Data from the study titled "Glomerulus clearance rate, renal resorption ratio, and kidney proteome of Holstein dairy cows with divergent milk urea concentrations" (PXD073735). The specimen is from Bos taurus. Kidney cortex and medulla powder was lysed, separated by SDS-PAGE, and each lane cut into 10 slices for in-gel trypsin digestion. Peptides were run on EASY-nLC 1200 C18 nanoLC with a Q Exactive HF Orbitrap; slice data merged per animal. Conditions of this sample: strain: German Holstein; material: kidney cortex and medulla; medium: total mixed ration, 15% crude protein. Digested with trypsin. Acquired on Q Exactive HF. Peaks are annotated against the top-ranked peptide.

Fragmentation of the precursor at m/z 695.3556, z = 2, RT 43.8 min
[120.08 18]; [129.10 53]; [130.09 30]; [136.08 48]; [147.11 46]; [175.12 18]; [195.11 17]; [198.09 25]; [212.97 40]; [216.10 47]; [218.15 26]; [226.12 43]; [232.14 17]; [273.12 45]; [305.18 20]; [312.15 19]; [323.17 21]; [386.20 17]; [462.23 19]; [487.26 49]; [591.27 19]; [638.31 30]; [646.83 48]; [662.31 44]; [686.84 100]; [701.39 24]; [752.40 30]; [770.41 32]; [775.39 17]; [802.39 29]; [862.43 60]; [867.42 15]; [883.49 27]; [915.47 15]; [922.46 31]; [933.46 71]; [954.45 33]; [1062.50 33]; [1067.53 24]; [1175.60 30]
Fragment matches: 147.11 is y1; 218.15 is y2; 305.18 is y3; 752.40 is y7; 867.42 is y8; 954.45 is y9; 1067.53 is y10; 646.83 is y12²⁺; 195.11 is b2; 323.17 is b3; 638.31 is b6; 922.46 is b9; 129.10 is y1-H2O; 130.09 is y1-NH3; 686.84 is parent-NH3²⁺; 136.08 is immonium Y
First choice: PPQLSDGLNYSAK - 0.99
PTMs: none | Formula: C61H96N16O21 | Bonds covered: 10 of 12 | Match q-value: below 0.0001 | Species: Bos taurus | Measured neutral mass: 1388.697 Da | Residues the ladder does not order: G7-N9
Probable second peptide in the scan: QSLEASLAETEGR [z=2] - 175.12 is y1; 216.10 is b2; 232.14 is y2; 462.23 is y4; 591.27 is y5; 662.31 is y6; 775.39 is y7; 862.43 is y8; 933.46 is y9; 1062.50 is y10